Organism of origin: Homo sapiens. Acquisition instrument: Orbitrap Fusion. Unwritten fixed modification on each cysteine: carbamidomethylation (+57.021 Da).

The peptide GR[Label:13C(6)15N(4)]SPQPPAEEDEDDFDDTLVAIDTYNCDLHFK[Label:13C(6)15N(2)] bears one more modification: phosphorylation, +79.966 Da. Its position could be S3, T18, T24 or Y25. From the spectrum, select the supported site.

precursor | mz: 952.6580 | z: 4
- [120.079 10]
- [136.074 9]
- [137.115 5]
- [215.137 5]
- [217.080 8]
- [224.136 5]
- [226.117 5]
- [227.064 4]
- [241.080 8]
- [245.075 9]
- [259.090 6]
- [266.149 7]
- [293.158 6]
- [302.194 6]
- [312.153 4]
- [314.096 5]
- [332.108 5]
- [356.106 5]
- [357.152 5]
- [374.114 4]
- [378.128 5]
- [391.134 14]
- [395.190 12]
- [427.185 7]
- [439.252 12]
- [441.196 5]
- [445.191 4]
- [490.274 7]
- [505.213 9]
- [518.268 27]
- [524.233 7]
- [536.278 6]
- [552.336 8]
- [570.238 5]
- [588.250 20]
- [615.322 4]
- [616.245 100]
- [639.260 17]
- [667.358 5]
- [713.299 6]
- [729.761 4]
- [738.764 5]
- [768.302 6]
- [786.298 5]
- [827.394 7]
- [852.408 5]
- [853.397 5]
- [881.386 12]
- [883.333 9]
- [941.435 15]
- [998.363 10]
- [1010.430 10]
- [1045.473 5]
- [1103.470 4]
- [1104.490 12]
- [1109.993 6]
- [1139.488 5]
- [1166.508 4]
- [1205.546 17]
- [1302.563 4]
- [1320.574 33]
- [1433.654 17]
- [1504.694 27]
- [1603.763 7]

Agreement with b3 at 391.134, b5 at 616.245 and b8 at 881.386 is found for S3 but not for T18. Ion(s) b5 at 616.245, y10 at 1320.574 and y12 at 1504.694: match for S3, no match for T24. ion(s): b5 at 616.245, y10 at 1320.574 and y12 at 1504.694 | fits: S3 | does not fit: Y25. The modified site is S3, giving GR[Label:13C(6)15N(4)]S[Phospho]PQPPAEEDEDDFDDTLVAIDTYNCDLHFK[Label:13C(6)15N(2)].

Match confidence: 99%
Peak assignments: 302.194 [y2]; 439.252 [y3]; 552.336 [y4]; 667.358 [y5]; 827.394 [y6]; 941.435 [y7]; 1104.490 [y8]; 1205.546 [y9]; 1320.574 [y10]; 1433.654 [y11]; 1504.694 [y12]; 1603.763 [y13]; 224.136 [b2]; 391.134 [b3]; 616.245 [b5]; 713.299 [b6]; 357.152 [b6^2]; 881.386 [b8]; 441.196 [b8^2]; 1010.430 [b9]; 570.238 [b10^2]; 137.115 [y1-H2O]; 1302.563 [y10-H2O]; 293.158 [b3-H3PO4]; 518.268 [b5-H3PO4]; 615.322 [b6-H3PO4]; 1103.470 [b20-H3PO4^2]; 588.250 [a5]; 853.397 [a8]; 215.137 [TL internal]; 217.080 [DT internal]; 226.117 [PQ internal]; 227.064 [ED-H2O internal]; 241.080 [EE-H2O internal]; 245.075 [ED internal]; 259.090 [EE internal]; 266.149 [PPA internal]; 314.096 [DDT-H2O internal]; 332.108 [DDT internal]; 356.106 [EED-H2O internal]; 374.114 [EED internal]; 378.128 [DDF internal]; 395.190 [PPAE internal]; 427.185 [PAEE internal]; 445.191 [DDTL internal]; 524.233 [PPAEE internal]; 639.260 [PPAEED internal]; 120.079 [immonium F]; 136.074 [immonium Y]